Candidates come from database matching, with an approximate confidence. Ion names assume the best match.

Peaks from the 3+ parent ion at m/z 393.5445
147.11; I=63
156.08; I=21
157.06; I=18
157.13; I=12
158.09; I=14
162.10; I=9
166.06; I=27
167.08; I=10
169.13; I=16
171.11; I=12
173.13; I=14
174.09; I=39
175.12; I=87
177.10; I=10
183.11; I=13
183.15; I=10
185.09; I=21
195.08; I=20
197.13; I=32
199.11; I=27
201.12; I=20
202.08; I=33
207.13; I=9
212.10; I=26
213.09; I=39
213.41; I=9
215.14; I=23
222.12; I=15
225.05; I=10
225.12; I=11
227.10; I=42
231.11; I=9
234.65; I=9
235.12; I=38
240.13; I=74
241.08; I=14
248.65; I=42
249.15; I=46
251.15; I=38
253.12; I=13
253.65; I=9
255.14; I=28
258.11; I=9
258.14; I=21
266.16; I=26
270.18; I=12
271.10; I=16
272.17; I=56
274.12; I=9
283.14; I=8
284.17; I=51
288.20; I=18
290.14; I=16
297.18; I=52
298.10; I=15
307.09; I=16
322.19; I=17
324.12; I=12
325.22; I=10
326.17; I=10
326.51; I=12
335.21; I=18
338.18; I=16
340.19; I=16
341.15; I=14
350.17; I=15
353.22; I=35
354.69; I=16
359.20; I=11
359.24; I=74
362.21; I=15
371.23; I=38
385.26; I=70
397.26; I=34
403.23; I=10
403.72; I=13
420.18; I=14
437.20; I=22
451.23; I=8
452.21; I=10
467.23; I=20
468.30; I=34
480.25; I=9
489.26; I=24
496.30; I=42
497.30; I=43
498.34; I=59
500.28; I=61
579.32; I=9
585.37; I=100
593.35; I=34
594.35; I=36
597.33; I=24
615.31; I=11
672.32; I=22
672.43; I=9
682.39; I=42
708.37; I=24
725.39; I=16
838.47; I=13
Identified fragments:
147.11 y1+
195.08 b2-NH3+
212.10 b2+
234.65 y4++
266.16 y2-H2O+
284.17 y2+
324.12 b3-NH3+
341.15 b3+
354.69 y6-NH3++
397.26 y3+
437.20 b4-NH3+
468.30 y4+
579.32 y5-H2O+
597.33 y5+
708.37 y6-NH3+
725.39 y6+
838.47 y7+
Best hit: NPEIQEALHK (99%)
Modified residues: none | Molecular formula: C51H83N15O17 | Calculated mass: 1177.6091 Da | Error: +2.1 ppm | Explained intensity: 17% | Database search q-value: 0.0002 | Neutral mass: 1177.612 Da
Probably mixed in: EKIPDPHALR [z=3] - y1+ 175.12, b2+ 258.14, y2+ 288.20, y3+ 359.24, b3+ 371.23, y4+ 496.30, y5+ 593.35

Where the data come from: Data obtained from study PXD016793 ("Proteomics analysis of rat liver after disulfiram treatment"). The sample originates from Rattus norvegicus. Conditions of this sample: strain: Sprague-Dawley; material: liver; treatment: none (standard diet alone); dose: 0 mg/kg body weight; medium: standard diet; time: 12 weeks. Digestion was done with trypsin. These are HCD spectra acquired on Q Exactive.